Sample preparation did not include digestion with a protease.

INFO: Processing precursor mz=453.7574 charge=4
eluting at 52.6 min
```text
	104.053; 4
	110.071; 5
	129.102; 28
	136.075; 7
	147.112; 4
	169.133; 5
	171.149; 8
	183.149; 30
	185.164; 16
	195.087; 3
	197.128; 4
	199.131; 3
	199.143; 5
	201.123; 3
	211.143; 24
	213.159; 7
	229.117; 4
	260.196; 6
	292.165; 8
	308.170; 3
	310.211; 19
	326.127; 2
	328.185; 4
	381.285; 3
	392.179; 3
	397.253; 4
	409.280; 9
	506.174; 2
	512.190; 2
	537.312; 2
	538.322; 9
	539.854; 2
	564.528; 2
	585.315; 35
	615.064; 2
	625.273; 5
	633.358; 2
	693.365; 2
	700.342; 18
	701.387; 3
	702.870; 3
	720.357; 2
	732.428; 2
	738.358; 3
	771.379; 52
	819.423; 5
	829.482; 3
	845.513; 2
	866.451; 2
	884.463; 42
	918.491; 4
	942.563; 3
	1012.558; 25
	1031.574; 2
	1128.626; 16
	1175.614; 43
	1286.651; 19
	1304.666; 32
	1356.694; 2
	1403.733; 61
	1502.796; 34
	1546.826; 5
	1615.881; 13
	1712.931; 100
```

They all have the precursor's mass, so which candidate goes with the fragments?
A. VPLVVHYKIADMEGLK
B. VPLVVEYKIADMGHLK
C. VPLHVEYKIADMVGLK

Candidate B. Matched b and y ion counts: 10 for A, 18 for B and 8 for C.

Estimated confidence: very high, 99%
Fragment matches:
104.053	Imm-M
110.071	Imm-H
129.102	y(1)-H2O
136.075	Imm-Y
147.112	y(1)
169.133	a(2)
171.149	int(VV-CO)
183.149	int(PL-CO)
185.164	int(LV-CO)
195.087	int(GH)
197.128	b(2)
199.131	y(3) 2+
199.143	int(VV)
201.123	int(VE-CO)
211.143	int(PL)
213.159	int(LV)
229.117	int(VE)
260.196	y(2)
292.165	int(YK)
308.170	int(GHL)
310.211	b(3)
326.127	int(MGH)
328.185	int(VVE)
381.285	a(4)
392.179	int(VEY)
397.253	y(3)
409.280	b(4)
538.322	int(PLVVE)
585.315	y(5)
693.365	y(12)-H2O 2+
700.342	y(6)
701.387	int(PLVVEY)
771.379	y(7)
866.451	y(8)-H2O
884.463	y(8)
1012.558	y(9)
1175.614	y(10)
1286.651	y(11)-H2O
1304.666	y(11)
1403.733	y(12)
1502.796	y(13)
1615.881	y(14)
1712.931	y(15)